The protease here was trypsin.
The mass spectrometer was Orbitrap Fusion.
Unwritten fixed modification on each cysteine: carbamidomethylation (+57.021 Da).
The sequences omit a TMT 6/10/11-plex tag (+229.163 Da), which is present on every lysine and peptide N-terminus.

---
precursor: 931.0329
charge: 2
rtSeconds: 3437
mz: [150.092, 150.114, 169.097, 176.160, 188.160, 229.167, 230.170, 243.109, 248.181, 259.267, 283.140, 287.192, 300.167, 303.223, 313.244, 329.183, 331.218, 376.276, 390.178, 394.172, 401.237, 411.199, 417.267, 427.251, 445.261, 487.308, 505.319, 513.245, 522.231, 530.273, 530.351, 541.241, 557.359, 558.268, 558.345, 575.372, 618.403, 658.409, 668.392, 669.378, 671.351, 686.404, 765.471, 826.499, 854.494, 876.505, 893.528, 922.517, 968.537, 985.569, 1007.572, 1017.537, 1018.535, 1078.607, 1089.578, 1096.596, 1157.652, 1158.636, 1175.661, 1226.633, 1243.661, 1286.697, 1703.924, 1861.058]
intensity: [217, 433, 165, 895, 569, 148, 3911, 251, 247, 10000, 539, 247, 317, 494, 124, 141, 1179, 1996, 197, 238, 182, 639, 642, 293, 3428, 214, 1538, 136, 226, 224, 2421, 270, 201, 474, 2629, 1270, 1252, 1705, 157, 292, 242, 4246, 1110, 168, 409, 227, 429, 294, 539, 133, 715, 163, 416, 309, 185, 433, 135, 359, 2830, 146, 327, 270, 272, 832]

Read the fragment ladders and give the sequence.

Precursor m/z 931.0329, charge 2+, neutral mass 1860.051 Da.

The y ions, taken from the C-terminus, build up from water plus a proton (19.018):
y1 376.276: +357.258 = K(+229.16)
y2 505.319: +129.043 = E
y3 618.403: +113.084 = L/I
y4 765.471: +147.068 = F
y5 893.528: +128.057 = Q
y6 1007.572: +114.044 = N
y7 1078.607: +71.035 = A
y8 1175.661: +97.054 = P
From the last y ion up to MH+: 685.40 = unidentified residues

b ions read from the N-terminal end; the starting point is a proton (1.007):
b1 331.218: +330.211 = T with the terminal +229.16
b2 445.261: +114.043 = N
b3 558.345: +113.084 = L/I
b4 686.404: +128.059 = Q
b6 854.494: +168.090 = a gap consistent with A + P
b7 968.537: +114.043 = N
b8 1096.596: +128.059 = Q
b9 1243.661: +147.065 = F
The gap from the last b ion to the whole peptide (MH+, less water) is 599.39, which corresponds to unidentified residues

Peptide: TNLQPANQFIEK | calculated mass: 1860.051 Da. The steps do not tell L from I, so the letters chosen there are not shown by the ladders.

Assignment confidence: 99%
Peak labels: 169.10 is internal PA, 230.17 is tag ion, 243.11 is internal NQ, 283.14 is internal PAN, 303.22 is a1, 331.22 is b1, 376.28 is y1, 390.18 is internal NQF, 411.20 is internal QPAN, 417.27 is a2, 427.25 is b2-H2O, 445.26 is b2, 487.31 is y2-H2O, 505.32 is y2, 530.35 is a3, 558.27 is internal PANQF, 558.35 is b3, 618.40 is y3, 658.41 is a4, 668.39 is b4-H2O, 669.38 is b4-NH3, 671.35 is internal PANQFI, 686.40 is b4, 765.47 is y4, 826.50 is a6, 854.49 is b6, 876.51 is y5-NH3, 893.53 is y5, 922.52 is precursor-NH3++, 968.54 is b7, 1007.57 is y6, 1078.61 is y7, 1096.60 is b8, 1157.65 is y8-H2O, 1158.64 is y8-NH3, 1175.66 is y8, 1226.63 is b9-NH3, 1243.66 is b9, 1286.70 is y9-NH3, 1861.06 is precursor